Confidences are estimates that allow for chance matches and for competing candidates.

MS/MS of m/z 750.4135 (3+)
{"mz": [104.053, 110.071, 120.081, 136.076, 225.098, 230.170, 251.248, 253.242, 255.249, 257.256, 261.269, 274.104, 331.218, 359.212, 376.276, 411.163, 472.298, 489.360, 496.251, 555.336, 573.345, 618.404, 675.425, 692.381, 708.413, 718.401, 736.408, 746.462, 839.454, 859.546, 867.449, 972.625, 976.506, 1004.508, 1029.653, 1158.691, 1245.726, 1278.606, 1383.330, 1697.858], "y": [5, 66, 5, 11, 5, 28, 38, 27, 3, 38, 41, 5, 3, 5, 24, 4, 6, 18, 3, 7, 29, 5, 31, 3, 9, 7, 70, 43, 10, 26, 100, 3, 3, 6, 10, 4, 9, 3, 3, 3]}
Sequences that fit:
#1 (tmt)-ELTYMHSEGILAGELK(tmt) 99%
Modifications: a TMT 6/10/11-plex tag on the N-terminus and a TMT 6/10/11-plex tag on K16; Molecular formula: C95[13C]8H167N21[15N]2O30S; Mass error: +0.3 ppm; Cleavages seen: 15 of 15; Protein: glutamine--fructose-6-phosphate transaminase (isomerizing) (MGAL_10B021185, A0A8B6EZL0); Taxon: Mytilus galloprovincialis; Measured neutral mass: 2248.219 Da
Annotated peaks: immonium M = 104.053 | immonium H = 110.071 | immonium Y = 136.076 | int HS = 225.098 | tag ion = 230.170 | int SEG = 274.104 | a1 = 331.218 | b1 = 359.212 | y1 = 376.276 | int HSEG = 411.163 | b2 = 472.298 | y2 = 489.360 | b3-H2O = 555.336 | b3 = 573.345 | y3 = 618.404 | y4 = 675.425 | a4 = 708.413 | b4-H2O = 718.401 | b4 = 736.408 | y5 = 746.462 | a5 = 839.454 | y6 = 859.546 | b5 = 867.449 | y7 = 972.625 | b6 = 1004.508 | y8 = 1029.653 | y9 = 1158.691 | y10 = 1245.726

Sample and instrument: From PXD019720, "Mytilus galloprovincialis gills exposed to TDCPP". Derived from Mytilus galloprovincialis. Conditions of this sample: run type: fraction series; material: gills; mixed conditions: control, solvent control (acetone) and TDCPP 10 µg/L at 7 and 28 days; extract: high pH reversed-phase peptide fraction; fraction: fraction 4. The proteins underwent trypsin digestion. These spectra were measured on LTQ Orbitrap Elite.